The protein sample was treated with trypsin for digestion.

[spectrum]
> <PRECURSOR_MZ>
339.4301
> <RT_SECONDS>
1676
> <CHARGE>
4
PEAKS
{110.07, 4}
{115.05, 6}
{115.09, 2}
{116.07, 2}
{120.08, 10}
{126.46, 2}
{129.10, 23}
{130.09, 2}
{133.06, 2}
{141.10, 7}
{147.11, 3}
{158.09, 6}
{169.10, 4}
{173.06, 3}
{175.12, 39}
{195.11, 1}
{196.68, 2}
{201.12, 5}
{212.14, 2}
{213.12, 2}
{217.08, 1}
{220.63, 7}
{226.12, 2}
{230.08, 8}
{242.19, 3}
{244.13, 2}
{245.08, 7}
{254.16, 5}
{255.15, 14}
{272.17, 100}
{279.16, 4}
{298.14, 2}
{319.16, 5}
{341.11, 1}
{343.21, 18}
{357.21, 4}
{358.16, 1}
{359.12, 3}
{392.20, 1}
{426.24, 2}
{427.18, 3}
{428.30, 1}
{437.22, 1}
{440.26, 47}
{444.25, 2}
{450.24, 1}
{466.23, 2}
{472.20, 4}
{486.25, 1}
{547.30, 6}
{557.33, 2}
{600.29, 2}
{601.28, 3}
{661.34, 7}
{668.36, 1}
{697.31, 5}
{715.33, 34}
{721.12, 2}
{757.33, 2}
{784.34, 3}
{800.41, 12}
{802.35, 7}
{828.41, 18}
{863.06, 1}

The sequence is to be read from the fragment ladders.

The precursor ion (m/z 339.4301, charge 4+) has a neutral mass of 1353.691 Da.

y series | from C-terminus | start H2O + H+ (19.018):
y1 175.12: +156.10 = R
y2 272.17: +97.05 = P
y3 343.21: +71.04 = A
y4 440.26: +97.05 = P
Last y -> MH+ (whole peptide): 914.44 = residues left unassigned

Reading the b ions from the N-terminus, with a proton (1.007) as the start:
b ion 115.05: +114.04 = possibly N, or G + G
b ion 230.08: +115.03 = D
b ion 359.12: +129.04 = E
b ion 472.20: +113.08 = L/I
b ion 600.29: +128.09 = K
b ion 715.33: +115.04 = D
b ion 828.41: +113.08 = L/I

The complement of y 440.26 lies 87.04 from b 828.41: S

These singly charged ions give only part of the sequence: [114.04]DELKDLSPAPR. Mass does not tell L from I, so L stands for either.

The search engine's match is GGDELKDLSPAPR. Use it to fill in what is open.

114.04 = GG (calculated 114.043)
Total: 1353.689 Da calculated, 1353.691 Da from the precursor.

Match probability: 99%
Fragment annotation:
- y2, 272.17
- y4, 440.26
- y1, 175.12
- b7, 715.33
- b8, 828.41
- y3, 343.21
- y2-17, 255.15
- a8, 800.41
- b3, 230.08
- internal DE, 245.08
- y4^2, 220.63
- internal PA-28, 141.10
- b2, 115.05
- y1-17, 158.09
- y2-18, 254.16
- b7-18, 697.31
- internal LS, 201.12
- internal PA, 169.10
- internal LKD, 357.21
- b5, 472.20
- b4, 359.12
- internal GD, 173.06
- internal LK, 242.19
- b6, 600.29
- internal KD, 244.13
- internal KDLS, 444.25
- internal DE-28, 217.08
- b4-18, 341.11
- internal DELK, 486.25